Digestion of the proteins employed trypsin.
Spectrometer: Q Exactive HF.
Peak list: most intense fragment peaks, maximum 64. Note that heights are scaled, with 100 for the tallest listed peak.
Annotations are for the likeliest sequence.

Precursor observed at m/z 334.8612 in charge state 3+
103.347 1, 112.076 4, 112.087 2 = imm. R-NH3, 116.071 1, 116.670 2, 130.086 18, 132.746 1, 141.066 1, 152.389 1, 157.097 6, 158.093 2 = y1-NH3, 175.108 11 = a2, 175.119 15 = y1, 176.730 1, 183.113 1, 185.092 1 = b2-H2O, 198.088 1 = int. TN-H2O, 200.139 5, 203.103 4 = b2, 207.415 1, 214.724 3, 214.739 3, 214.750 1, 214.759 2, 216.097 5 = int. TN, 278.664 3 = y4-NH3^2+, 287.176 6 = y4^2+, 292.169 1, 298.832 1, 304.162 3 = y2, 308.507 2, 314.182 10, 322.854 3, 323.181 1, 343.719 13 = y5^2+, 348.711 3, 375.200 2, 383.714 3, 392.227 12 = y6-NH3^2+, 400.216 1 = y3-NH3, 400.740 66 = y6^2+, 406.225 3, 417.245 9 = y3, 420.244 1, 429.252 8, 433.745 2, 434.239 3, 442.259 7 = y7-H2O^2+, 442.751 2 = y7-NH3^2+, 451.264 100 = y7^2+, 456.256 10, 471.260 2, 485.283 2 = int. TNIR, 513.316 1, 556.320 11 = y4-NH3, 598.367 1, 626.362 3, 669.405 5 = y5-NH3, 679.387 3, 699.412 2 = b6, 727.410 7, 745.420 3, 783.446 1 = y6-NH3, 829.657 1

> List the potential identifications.
1. TTNIRIER - very strong

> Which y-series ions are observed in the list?
y1, y2, y3, y4, y5, y6 and y7.

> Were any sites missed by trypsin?
1, after R5.